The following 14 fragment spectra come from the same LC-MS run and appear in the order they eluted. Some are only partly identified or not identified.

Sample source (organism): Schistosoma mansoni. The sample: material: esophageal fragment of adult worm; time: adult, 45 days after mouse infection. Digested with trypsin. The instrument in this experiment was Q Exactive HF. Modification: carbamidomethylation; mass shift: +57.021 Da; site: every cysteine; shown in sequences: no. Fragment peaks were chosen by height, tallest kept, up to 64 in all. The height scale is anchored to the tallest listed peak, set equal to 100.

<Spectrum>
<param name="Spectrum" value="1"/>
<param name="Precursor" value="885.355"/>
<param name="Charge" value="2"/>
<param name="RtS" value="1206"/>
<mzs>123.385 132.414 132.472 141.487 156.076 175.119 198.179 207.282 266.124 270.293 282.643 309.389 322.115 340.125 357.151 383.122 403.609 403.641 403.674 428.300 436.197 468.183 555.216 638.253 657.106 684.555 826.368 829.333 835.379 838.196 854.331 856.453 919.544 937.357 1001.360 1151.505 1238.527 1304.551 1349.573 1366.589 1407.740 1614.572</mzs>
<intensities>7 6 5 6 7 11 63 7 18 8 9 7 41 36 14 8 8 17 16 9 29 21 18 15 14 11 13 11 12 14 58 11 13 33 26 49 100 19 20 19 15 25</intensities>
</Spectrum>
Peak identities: 175.119 -> y1, 322.115 -> b3-18, 340.125 -> b3, 436.197 -> y3, 468.183 -> b4, 555.216 -> b5, 638.253 -> b6-18, 854.331 -> y7, 1001.360 -> y8, 1151.505 -> y10-64, 1238.527 -> y11-64, 1366.589 -> y12-64
Match: SDHQSTLM(ox)SSEDCTR
Est. probability: 99%
Other possibilities: none close
Modifications: oxidation on M8 | Elemental formula: C66H108N22O31S2 | Bonds covered: 7 of 14 | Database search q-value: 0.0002 | Neutral mass: 1768.695 Da | Order taken from the database: S1-H3, T6-L7, S9-D12, C13-T14

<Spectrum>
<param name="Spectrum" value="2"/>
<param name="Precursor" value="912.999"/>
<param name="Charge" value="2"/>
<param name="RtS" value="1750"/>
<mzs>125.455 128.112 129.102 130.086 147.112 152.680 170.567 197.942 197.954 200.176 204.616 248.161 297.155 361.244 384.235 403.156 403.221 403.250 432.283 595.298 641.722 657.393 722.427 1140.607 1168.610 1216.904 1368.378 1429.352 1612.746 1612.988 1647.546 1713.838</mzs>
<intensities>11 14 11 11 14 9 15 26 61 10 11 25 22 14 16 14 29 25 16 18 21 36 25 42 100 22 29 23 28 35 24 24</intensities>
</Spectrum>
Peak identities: 129.102 -> y1-18, 130.086 -> y1-17, 147.112 -> y1, 248.161 -> y2, 297.155 -> int. PQA, 361.244 -> y3, 384.235 -> b3, 432.283 -> y4, 657.393 -> y6, 722.427 -> b6, 1140.607 -> a11, 1168.610 -> b11
Match: INRPIQGSSSQPQALTK
Est. probability: 90%
Other possibilities: none close
Modifications: none | Elemental formula: C77H133N25O26 | Bonds covered: 7 of 16 | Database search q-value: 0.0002 | Neutral mass: 1823.983 Da | Order taken from the database: I1-R3, P4-Q6, G7-Q11, P12-Q13

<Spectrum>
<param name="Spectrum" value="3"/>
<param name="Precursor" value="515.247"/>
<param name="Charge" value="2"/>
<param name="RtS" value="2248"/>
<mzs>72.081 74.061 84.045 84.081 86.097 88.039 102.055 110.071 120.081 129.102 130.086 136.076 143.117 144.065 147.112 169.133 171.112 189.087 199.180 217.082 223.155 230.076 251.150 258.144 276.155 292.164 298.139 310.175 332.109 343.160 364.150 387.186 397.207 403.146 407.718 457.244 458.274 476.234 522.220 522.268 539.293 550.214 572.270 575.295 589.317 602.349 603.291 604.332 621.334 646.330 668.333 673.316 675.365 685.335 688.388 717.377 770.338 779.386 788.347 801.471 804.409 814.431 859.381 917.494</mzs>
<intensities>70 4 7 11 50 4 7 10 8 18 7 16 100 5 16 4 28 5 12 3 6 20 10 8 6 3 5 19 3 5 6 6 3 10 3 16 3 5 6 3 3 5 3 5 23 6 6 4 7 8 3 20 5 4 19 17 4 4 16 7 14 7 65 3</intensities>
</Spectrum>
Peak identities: 72.081 -> Imm-V, 74.061 -> Imm-T, 84.081 -> Imm-K-17, 88.039 -> Imm-D, 120.081 -> Imm-F, 129.102 -> y1-18, 130.086 -> y1-17, 136.076 -> Imm-Y, 143.117 -> a2, 147.112 -> y1, 171.112 -> b2, 189.087 -> int. DT-28, 217.082 -> int. DT, 292.164 -> y2-18, 310.175 -> y2, 332.109 -> int. DTD, 364.150 -> int. TDF, 387.186 -> int. VADT, 403.146 -> int. ADTD, 457.244 -> y3, 572.270 -> y4, 673.316 -> y5, 770.338 -> y6-18, 788.347 -> y6, 859.381 -> y7
Match: AVADTDFYK
Est. probability: 99%
Other possibilities: none close
Modifications: none | Elemental formula: C47H68N10O16 | Bonds covered: 7 of 8 | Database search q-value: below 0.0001 | Protein: Putative guanine nucleotide-binding protein beta 1, 4 (G protein beta1, 4) (G4VTR5) | Protein positions: 56-64 | Taxon: Schistosoma mansoni | Neutral mass: 1028.479 Da | Order taken from the database: A1-V2
Likely interfering peptide: DNIVLAEEK (2+, m/z 515.77): 230.076 -> b2, 276.155 -> y2, 343.160 -> b3, 476.234 -> y4, 589.317 -> y5, 688.388 -> y6, 801.471 -> y7

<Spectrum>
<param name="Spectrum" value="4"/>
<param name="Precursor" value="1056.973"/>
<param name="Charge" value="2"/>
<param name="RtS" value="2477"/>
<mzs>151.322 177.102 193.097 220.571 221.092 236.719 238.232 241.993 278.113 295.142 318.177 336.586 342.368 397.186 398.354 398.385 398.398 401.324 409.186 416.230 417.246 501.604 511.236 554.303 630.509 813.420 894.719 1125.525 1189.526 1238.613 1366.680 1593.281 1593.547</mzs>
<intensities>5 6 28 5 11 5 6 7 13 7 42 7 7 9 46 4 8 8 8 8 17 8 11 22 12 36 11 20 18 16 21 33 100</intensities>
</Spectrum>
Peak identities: 193.097 -> a2, 221.092 -> b2, 278.113 -> b3, 318.177 -> y3, 397.186 -> int. TGTH, 417.246 -> y4, 554.303 -> y5, 813.420 -> y8, 1125.525 -> y11-64, 1189.526 -> y11, 1238.613 -> y12-64
Match: GYGFGGGSGALNM(ox)DTGTHVGNK
Est. probability: 90%
Other possibilities: none close
Modifications: oxidation on M13 | Elemental formula: C88H133N27O32S | Bonds covered: 7 of 21 | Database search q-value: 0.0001 | Protein: Putative crp1/csrp1/crip1 (G4VJG3) | Protein positions: 66-87 | Taxon: Schistosoma mansoni | Neutral mass: 2111.931 Da | Order taken from the database: G1-Y2, F4-L11, N12-D14, T15-T17, G20-K22

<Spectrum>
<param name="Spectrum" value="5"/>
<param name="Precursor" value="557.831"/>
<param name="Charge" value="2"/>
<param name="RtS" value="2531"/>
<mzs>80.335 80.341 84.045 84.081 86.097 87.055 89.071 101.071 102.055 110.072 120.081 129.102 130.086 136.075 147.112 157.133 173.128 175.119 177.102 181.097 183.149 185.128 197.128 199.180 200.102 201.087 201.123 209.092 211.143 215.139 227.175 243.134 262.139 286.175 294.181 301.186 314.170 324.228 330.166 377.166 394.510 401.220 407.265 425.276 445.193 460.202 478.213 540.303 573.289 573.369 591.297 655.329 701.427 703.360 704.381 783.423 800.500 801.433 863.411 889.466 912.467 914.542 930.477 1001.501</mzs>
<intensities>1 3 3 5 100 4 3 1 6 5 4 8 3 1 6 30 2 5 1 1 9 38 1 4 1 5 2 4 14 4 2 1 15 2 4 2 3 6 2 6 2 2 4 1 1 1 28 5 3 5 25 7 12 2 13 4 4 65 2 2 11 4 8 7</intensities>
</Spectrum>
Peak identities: 84.045 -> Imm-Q-17, 86.097 -> Imm-L/I, 87.055 -> Imm-N, 101.071 -> Imm-Q, 173.128 -> a2, 175.119 -> y1, 201.123 -> b2, 286.175 -> int. TLA, 573.369 -> y5, 701.427 -> y6, 800.500 -> y7, 914.542 -> y8
Match: ISNVQTLALR
Est. probability: 98%
Other possibilities: none close
Modifications: none | Elemental formula: C48H87N15O15 | Bonds covered: 5 of 9 | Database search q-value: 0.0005 | Neutral mass: 1113.647 Da | Order taken from the database: I1-S2, T6-L9
Likely interfering peptide: IAEPLLTDDK (2+, m/z 557.80): 147.112 -> y1, 185.128 -> b2, 262.139 -> y2, 314.170 -> b3, 377.166 -> y3, 478.213 -> y4, 591.297 -> y5, 704.381 -> y6, 801.433 -> y7, 930.477 -> y8

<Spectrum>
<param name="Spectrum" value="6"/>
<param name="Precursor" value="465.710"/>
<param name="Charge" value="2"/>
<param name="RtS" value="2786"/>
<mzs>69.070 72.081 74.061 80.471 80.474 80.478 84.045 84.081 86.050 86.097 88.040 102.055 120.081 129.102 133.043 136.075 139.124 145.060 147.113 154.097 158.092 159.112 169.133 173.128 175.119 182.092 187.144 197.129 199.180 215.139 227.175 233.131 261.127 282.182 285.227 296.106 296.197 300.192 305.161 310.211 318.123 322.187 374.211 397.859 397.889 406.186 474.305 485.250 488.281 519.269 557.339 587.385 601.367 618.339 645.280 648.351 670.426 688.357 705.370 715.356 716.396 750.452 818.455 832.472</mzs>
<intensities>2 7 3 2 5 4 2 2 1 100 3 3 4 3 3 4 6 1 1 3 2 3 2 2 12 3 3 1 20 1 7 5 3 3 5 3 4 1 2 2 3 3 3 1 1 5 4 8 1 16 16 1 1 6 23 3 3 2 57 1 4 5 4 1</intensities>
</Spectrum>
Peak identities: 86.097 -> Imm-L/I, 88.040 -> a1, 120.081 -> Imm-F, 133.043 -> Imm-C(cam), 136.075 -> Imm-Y, 145.060 -> a2, 158.092 -> y1-17, 175.119 -> y1, 305.161 -> y2-17, 322.187 -> y2, 485.250 -> y3, 645.280 -> y4
Match: DGICYFR
Est. probability: 95%
Other possibilities: none close
Modifications: only the fixed ones | Elemental formula: C41H59N11O12S | Bonds covered: 4 of 6 | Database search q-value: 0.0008 | Protein: Titin (A0A5K4F423) | Protein positions: 2437-2443 | Taxon: Schistosoma mansoni | Neutral mass: 929.405 Da | Order taken from the database: D1-I3
Likely interfering peptide: LLSVLACR (2+, m/z 466.27): 227.175 -> b2, 406.186 -> y3, 519.269 -> y4, 618.339 -> y5, 705.370 -> y6, 818.455 -> y7

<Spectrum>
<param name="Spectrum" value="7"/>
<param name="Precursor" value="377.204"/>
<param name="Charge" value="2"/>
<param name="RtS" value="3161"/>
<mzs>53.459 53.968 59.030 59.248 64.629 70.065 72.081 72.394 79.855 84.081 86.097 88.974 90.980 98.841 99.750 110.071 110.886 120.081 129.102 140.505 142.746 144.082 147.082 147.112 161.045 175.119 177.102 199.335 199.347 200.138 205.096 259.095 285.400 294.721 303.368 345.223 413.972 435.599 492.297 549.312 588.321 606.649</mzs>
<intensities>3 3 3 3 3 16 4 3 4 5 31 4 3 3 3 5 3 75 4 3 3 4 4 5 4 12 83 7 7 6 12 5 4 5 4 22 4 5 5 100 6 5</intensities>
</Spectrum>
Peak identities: 86.097 -> Imm-L/I, 120.081 -> Imm-F, 175.119 -> y1, 177.102 -> a2, 205.096 -> b2, 345.223 -> y3, 492.297 -> y4, 549.312 -> y5
Match: GFGFLGR
Est. probability: 90%
Other possibilities: none close
Modifications: none | Elemental formula: C36H52N10O8 | Bonds covered: 4 of 6 | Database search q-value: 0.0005 | Protein: phospholipase A2 (A0A5K4FAR8) | Protein positions: 1048-1054 | Taxon: Schistosoma mansoni | Neutral mass: 752.393 Da | Order taken from the database: G1-F2, L5-G6

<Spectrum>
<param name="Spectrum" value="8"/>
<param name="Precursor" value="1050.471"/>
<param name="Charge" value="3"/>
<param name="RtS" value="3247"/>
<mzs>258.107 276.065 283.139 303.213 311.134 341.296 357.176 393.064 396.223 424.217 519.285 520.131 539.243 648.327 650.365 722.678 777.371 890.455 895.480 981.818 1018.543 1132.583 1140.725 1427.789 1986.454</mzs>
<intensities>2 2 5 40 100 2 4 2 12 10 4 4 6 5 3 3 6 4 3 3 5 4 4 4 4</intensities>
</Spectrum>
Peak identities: 258.107 -> int. QE, 276.065 -> int. DC, 283.139 -> a3, 303.213 -> y2, 311.134 -> b3, 357.176 -> int. QID, 396.223 -> a4, 424.217 -> b4, 519.285 -> y4, 520.131 -> int. DCDE, 539.243 -> b5, 648.327 -> y5, 777.371 -> y6, 890.455 -> y7, 1018.543 -> y8, 1132.583 -> y9
Match: (pyro)-QAQIDCDEAQETLQEQM(ox)NKLEETDKR
Est. probability: 90%
Other possibilities: none close
Modifications: cyclisation to pyroglutamate on the N-terminus and oxidation on M17 | Elemental formula: C126H205N37O53S2 | Bonds covered: 10 of 25 | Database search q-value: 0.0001 | Neutral mass: 3148.391 Da | Order taken from the database: Q1-Q3, C6-M17, T23-D24, K25-R26

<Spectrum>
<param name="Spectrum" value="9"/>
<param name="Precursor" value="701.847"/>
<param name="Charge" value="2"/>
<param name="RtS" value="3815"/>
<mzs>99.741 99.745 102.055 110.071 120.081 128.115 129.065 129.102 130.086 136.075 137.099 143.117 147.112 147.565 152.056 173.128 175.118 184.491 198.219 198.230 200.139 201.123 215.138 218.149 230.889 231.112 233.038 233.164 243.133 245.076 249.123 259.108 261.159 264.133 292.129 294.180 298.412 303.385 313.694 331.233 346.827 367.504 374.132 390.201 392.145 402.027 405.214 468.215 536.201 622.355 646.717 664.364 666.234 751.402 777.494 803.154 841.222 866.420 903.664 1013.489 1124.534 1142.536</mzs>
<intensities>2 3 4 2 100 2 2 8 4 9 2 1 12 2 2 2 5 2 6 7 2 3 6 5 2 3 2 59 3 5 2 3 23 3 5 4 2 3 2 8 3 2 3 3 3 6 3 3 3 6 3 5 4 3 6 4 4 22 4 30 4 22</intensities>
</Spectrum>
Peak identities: 102.055 -> Imm-E, 120.081 -> Imm-F, 129.102 -> y1-18, 130.086 -> y1-17, 136.075 -> Imm-Y, 147.112 -> y1, 200.139 -> y2-18, 201.123 -> y2-17, 215.138 -> int. LE-28, 218.149 -> y2, 233.164 -> a2, 243.133 -> int. LE, 245.076 -> int. DE, 261.159 -> b2, 264.133 -> int. YQ-28, 292.129 -> int. YQ, 331.233 -> y3, 374.132 -> int. EFD-18, 390.201 -> b3, 392.145 -> int. EFD, 405.214 -> int. YQL, 536.201 -> int. DEYQ, 622.355 -> y5, 751.402 -> y6, 866.420 -> y7, 1013.489 -> y8, 1142.536 -> y9
Match: FLEFDEYQLAK
Est. probability: 99%
Other possibilities: none close
Modifications: none | Elemental formula: C67H95N13O20 | Bonds covered: 8 of 10 | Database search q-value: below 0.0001 | Neutral mass: 1401.679 Da | Order taken from the database: F1-L2, Y7-Q8

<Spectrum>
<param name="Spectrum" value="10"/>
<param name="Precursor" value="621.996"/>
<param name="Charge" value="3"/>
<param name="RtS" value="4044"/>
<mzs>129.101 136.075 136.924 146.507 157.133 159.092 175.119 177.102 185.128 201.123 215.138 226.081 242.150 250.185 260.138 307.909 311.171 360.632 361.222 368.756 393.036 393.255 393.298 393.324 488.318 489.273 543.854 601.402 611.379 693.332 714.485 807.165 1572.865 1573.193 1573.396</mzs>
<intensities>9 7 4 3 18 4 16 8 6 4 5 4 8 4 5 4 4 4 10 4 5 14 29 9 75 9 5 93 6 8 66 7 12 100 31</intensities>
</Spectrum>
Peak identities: 157.133 -> a2, 175.119 -> y1, 185.128 -> b2, 215.138 -> int. IT, 242.150 -> b3, 488.318 -> y4, 601.402 -> y5, 714.485 -> y6
Match: LAGFSSETNNELITLVR
Est. probability: 90%
Other possibilities: none close
Modifications: none | Elemental formula: C81H134N22O28 | Bonds covered: 6 of 16 | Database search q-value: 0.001 | Protein: dihydropyrimidinase (A0A3Q0KI64) | Protein positions: 135-151 | Taxon: Schistosoma mansoni | Neutral mass: 1862.966 Da | Order taken from the database: L1-A2, F4-E11, T14-V16

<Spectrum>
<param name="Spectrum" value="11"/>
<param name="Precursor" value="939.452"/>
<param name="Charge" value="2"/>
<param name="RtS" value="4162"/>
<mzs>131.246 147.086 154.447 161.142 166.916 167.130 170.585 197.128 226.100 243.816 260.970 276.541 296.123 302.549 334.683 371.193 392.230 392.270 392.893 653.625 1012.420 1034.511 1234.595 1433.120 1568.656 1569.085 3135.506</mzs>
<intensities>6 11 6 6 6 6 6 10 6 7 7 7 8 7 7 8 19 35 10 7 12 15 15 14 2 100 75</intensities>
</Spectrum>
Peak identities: 371.193 -> b3, 1034.511 -> y9, 1234.595 -> y11
Match: QLELCAESAELVDSWK
Est. probability: 60%
Other possibilities: none close
Neutral mass: 1876.889 Da

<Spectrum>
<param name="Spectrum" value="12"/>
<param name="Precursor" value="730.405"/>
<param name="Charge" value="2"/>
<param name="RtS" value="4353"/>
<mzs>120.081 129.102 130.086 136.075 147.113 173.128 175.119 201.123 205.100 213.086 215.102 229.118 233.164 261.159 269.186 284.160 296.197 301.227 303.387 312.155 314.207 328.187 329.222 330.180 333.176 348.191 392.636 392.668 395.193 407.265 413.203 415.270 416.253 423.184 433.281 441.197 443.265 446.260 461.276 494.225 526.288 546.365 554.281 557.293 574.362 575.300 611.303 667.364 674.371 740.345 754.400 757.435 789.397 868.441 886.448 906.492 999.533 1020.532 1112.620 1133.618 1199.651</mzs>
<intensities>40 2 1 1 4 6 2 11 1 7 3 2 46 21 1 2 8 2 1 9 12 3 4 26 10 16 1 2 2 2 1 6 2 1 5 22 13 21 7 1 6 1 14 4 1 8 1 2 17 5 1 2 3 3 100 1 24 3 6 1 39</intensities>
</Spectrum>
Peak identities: 120.081 -> Imm-F, 129.102 -> y1-18, 130.086 -> y1-17, 147.113 -> y1, 173.128 -> int. IS-28, 201.123 -> int. IS, 213.086 -> int. PD, 229.118 -> int. VE, 233.164 -> a2, 261.159 -> b2, 296.197 -> int. ISL-18, 312.155 -> int. PDV, 314.207 -> int. ISL, 330.180 -> b3-18, 333.176 -> y3, 348.191 -> b3, 433.281 -> a4, 441.197 -> int. PDVE, 443.265 -> b4-18, 446.260 -> y4, 461.276 -> b4, 546.365 -> a5, 554.281 -> int. PDVEI, 557.293 -> y5-18, 574.362 -> b5, 575.300 -> y5, 611.303 -> int. PDVEIG, 674.371 -> y6, 789.397 -> y7, 868.441 -> y8-18, 886.448 -> y8, 999.533 -> y9, 1112.620 -> y10, 1199.651 -> y11
Match: FISLLPDVEIGEK
Est. probability: 99%
Other possibilities: none close
Modifications: none | Elemental formula: C68H110N14O21 | Bonds covered: 10 of 12 | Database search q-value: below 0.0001 | Protein: Putative gelsolin (G4VIJ1) | Protein positions: 252-264 | Taxon: Schistosoma mansoni | Neutral mass: 1458.795 Da | Order taken from the database: F1-I2, G11-E12
Likely interfering peptide: VDLLNQEIEFLK (2+, m/z 730.90): 215.102 -> b2, 328.187 -> b3, 407.265 -> y3, 906.492 -> y7, 1020.532 -> y8, 1133.618 -> y9

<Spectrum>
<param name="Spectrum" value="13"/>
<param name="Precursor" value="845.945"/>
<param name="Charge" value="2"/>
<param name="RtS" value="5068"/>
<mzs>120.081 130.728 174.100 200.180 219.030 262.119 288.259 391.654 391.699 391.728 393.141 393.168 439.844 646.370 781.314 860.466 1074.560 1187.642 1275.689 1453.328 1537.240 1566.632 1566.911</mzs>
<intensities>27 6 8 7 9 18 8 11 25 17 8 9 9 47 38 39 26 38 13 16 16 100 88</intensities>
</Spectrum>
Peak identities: 120.081 -> Imm-F, 262.119 -> b2, 646.370 -> y6, 860.466 -> y8, 1074.560 -> y10, 1187.642 -> y11
Match: FNEILDVVDGIMVAR
Est. probability: 90%
Other possibilities: none close
Modifications: none | Elemental formula: C75H123N19O23S | Bonds covered: 5 of 14 | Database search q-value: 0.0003 | Protein: Pyruvate kinase (A0A3Q0KH21) | Protein positions: 292-306 | Taxon: Schistosoma mansoni | Neutral mass: 1689.875 Da | Order taken from the database: F1-N2, E3-I4, D6-V7, V8-D9, G10-R15

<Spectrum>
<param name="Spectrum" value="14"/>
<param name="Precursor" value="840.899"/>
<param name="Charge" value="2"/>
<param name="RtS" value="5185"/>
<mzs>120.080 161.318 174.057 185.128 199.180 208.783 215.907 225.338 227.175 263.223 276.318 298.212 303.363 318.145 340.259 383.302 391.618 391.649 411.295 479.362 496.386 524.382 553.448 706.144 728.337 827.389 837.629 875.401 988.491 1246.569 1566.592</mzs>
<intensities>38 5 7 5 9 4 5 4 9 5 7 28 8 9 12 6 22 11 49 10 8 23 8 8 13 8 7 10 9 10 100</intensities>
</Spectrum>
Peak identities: 120.080 -> Imm-F, 318.145 -> b3-18, 728.337 -> y5, 875.401 -> y6, 988.491 -> y7, 1246.569 -> y9
Match: TSFVEELFYNEFR
Est. probability: 90%
Other possibilities: none close
Modifications: none | Elemental formula: C79H109N17O24 | Bonds covered: 4 of 12 | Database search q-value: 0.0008 | Neutral mass: 1679.783 Da | Order taken from the database: T1-V4, Y9-R13